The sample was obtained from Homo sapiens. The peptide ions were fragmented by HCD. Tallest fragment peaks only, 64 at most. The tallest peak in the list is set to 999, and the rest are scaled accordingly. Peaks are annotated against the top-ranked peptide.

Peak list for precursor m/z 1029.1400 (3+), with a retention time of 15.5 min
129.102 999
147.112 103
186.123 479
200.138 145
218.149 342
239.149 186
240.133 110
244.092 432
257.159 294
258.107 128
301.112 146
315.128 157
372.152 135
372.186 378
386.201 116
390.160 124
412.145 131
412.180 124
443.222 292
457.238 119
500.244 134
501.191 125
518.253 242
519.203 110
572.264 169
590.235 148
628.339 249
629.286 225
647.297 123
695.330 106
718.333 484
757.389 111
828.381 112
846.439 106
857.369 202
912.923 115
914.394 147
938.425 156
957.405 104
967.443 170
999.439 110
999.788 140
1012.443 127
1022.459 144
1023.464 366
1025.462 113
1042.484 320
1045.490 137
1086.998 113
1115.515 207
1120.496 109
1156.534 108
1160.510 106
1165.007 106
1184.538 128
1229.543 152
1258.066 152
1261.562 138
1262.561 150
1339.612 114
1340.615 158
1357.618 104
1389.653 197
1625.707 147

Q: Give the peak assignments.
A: 186.12 (b(2)); 200.14 (internal-KA); 239.15 (b(3)-H2O); 240.13 (b(3)-NH3); 244.09 (y(3)-H2O); 257.16 (b(3)); 258.11 (internal-ADA); 301.11 (internal-EGN); 315.13 (y(4)-H2O); 372.15 (y(5)-H2O); 372.19 (b(4)); 386.20 (internal-KADA); 390.16 (y(5)); 412.18 (internal-NPAE); 443.22 (b(5)); 457.24 (internal-QKAE); 500.24 (b(6)); 501.19 (y(6)-H2O); 519.20 (y(6)); 590.24 (y(7)); 628.34 (b(7)); 695.33 (y(14) 2+); 718.33 (y(8)); 828.38 (y(9)-H2O); 912.92 (b(19) 2+); 1012.44 (b(21)-NH3 2+); 1022.46 (y(21) 2+); 1023.46 (precursor-NH3 3+); 1025.46 (b(11)-NH3); 1042.48 (b(11)); 1045.49 (y(11)); 1120.50 (b(23) 2+); 1160.51 (y(12)); 1165.01 (y(24) 2+); 1184.54 (b(24) 2+); 1229.54 (y(25) 2+); 1261.56 (y(13)); 1262.56 (y(13) M+1); 1339.61 (b(14)); 1340.62 (b(14) M+1); 1357.62 (y(28) 2+); 1389.65 (y(14)); 1625.71 (b(17))

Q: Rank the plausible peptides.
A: GKADAGKEGNNPAENGDAKTDQAQKAEGAGDA
Match probability: 99%